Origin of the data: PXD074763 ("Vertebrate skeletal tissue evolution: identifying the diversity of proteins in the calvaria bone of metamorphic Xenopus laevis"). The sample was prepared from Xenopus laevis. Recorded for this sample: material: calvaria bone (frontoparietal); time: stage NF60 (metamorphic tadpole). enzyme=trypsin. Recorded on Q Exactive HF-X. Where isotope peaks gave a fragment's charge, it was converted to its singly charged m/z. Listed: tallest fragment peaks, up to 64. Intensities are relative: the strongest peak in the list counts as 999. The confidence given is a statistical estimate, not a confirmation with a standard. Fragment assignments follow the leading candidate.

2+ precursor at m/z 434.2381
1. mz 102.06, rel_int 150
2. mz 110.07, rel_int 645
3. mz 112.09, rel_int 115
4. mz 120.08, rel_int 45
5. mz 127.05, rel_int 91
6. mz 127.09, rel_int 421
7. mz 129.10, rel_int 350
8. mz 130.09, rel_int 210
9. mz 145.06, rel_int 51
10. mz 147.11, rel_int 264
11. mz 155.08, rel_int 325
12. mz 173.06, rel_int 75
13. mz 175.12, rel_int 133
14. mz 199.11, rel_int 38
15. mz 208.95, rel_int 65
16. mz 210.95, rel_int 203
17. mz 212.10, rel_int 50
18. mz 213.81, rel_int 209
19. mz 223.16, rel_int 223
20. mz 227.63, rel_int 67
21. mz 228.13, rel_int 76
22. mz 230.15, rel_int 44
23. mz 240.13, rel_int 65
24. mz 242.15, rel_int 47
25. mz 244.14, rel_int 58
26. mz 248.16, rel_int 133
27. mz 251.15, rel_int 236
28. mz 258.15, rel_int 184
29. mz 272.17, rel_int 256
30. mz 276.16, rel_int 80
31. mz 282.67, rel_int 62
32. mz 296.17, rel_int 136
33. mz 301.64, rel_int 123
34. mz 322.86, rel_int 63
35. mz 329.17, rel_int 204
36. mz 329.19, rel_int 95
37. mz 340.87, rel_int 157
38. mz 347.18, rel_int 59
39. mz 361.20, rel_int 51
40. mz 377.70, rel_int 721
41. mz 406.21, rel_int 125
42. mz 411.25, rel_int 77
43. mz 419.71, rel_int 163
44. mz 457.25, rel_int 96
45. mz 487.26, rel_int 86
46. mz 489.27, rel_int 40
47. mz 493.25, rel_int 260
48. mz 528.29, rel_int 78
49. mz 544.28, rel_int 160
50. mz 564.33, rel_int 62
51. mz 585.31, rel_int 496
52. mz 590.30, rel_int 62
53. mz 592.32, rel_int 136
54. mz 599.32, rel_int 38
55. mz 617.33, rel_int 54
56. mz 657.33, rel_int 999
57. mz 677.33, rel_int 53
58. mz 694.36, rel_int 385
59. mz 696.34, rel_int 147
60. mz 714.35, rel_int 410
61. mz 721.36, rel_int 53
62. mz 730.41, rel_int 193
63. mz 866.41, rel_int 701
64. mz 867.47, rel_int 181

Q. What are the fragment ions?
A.
147.11	y1
276.16	y2
489.27	y4
617.33	y5
730.41	y6
251.15	b2
493.25	b4
592.32	b5
721.36	b6
129.10	y1-H2O
130.09	y1-NH3
258.15	y2-H2O
599.32	y5-H2O
361.20	b3-H2O
223.16	a2
564.33	a5
867.47	precursor
102.06	Imm-E
110.07	Imm-H

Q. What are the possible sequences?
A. {"HLQNVEK": 0.99}

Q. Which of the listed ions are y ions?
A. y1, y2, y4, y5 and y6.

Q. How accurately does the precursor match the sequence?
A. Computed m/z 434.2378, giving +0.7 ppm error.

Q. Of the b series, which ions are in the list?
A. b2, b4, b5 and b6.